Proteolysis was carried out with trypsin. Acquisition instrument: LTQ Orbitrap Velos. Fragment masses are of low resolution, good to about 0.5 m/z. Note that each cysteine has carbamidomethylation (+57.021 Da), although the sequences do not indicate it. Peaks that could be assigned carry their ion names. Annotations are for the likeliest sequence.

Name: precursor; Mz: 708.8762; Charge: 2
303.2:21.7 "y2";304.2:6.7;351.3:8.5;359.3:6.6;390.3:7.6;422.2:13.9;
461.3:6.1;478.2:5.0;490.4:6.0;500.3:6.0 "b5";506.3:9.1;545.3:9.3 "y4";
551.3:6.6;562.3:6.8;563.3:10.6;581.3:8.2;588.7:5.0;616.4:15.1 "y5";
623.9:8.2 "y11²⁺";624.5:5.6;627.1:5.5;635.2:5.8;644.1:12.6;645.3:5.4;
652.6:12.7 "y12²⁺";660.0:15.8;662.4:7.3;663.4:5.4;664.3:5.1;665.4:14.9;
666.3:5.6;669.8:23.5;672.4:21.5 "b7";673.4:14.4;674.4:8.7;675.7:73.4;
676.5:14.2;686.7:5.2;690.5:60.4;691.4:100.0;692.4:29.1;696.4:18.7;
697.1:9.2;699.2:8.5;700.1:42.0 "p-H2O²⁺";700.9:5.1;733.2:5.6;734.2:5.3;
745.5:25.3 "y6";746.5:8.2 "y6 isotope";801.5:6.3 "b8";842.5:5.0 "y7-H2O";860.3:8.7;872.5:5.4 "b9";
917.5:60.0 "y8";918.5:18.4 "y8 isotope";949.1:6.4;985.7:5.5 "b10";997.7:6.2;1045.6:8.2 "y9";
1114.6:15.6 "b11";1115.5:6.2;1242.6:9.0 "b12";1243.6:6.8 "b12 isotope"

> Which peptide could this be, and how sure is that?
IGNSKGDEALEKR (0.99)

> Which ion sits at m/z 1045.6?
The peak at m/z 1045.6 is y9: the last 9 residues (KGDEALEKR), charge 1+.